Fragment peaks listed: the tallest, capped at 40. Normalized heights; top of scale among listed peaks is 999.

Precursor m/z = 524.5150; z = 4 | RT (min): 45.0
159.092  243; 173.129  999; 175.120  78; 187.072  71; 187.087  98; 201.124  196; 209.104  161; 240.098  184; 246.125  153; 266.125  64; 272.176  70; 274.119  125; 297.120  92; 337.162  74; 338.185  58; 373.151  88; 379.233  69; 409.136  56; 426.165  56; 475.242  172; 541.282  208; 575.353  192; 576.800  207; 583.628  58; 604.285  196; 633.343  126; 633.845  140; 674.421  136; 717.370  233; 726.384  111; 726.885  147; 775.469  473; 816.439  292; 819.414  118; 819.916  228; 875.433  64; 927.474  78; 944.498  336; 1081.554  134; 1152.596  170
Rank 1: TVEQGEWIAHQVIEHYR
ID confidence: high, 99%
Chemical formula: C94H139N27O28 | Calculated mass: 2094.0283 Da | Error: +1.2 ppm | Explained intensity: 73% | Backbone bonds with an ion: 13 of 16 | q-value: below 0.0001 | Order taken from the database: T1-V2, E3-Q4, G5-E6
Fragment matches:
immonium W: 159.092
a2: 173.129
y1: 175.120
int(GE): 187.072
b2: 201.124
int(AH): 209.104
int(HQ): 266.125
int(AHQ): 337.162
y2: 338.185
int(GEW): 373.151
y3: 475.242
y8^2: 541.282
y9^2: 576.800
y4: 604.285
y10^2: 633.343
y10^2 iso1: 633.845
y5: 717.370
y11^2: 726.384
y11^2 iso1: 726.885
y6: 816.439
y13^2: 819.414
y13^2 iso1: 819.916
y7-17: 927.474
y7: 944.498
y8: 1081.554
y9: 1152.596

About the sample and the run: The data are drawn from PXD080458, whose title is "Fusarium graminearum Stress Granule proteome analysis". The sample was sourced from Fusarium graminearum. Sample conditions: extract: stress granule-enriched fraction. Proteins were digested with trypsin. Source instrument: Q Exactive.